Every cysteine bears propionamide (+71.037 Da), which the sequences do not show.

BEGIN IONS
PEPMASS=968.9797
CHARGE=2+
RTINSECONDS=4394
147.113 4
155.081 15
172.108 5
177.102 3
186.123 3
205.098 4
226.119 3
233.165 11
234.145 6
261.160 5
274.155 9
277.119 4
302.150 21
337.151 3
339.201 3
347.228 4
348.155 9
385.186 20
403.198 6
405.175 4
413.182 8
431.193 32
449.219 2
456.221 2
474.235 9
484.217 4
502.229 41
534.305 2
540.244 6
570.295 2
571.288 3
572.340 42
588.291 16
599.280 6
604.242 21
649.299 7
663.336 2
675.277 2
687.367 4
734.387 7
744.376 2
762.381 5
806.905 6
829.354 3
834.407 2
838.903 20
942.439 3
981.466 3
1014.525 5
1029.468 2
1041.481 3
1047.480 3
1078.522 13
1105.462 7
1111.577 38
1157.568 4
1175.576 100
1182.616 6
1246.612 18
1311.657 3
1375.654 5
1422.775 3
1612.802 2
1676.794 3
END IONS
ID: FLPGFEAPPFM(ox)DPQLSK
ID confidence: high
PTMs: oxidation on M11; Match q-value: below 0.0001; Protein match: 4-hydroxyphenylpyruvate dioxygenase (HPD, Q5EA20); Position in protein: 156-172; Organism: Bos taurus
Marked peaks: y1 147.113, y2 234.145, y3 347.228, y5 572.340, y6 687.367, y7 834.407, y8 981.466, y9 1078.522, y10 1175.576, y10 2+ 588.291, y11 1246.612, y12 1375.654, y15 1676.794, y15 2+ 838.903, b2 261.160, b7 762.381, y9-CH4SO 1014.525, y10-CH4SO 1111.577, y10-H2O 1157.568, y11-CH4SO 1182.616, y12-CH4SO 1311.657, y15-CH4SO 1612.802, y15-CH4SO 2+ 806.905, b7-H2O 744.376, a2 233.165, a7 734.387, int(PG) 155.081, int(GF-CO) 177.102, int(GF) 205.098, int(PQ) 226.119, int(FE) 277.119, int(PGF) 302.150, int(PQL) 339.201, int(FEA) 348.155, int(GFEA) 405.175, int(PGFE) 431.193, int(PGFEA) 502.229, int(PGFEAP) 599.280, int(PPFM(ox)D) 604.242

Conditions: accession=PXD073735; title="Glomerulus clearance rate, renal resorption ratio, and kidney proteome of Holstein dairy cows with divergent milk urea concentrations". The sample derives from Bos taurus. The sample: strain: German Holstein; material: kidney cortex and medulla; medium: total mixed ration, 15% crude protein. The proteins had been digested by trypsin. Instrument | Q Exactive HF.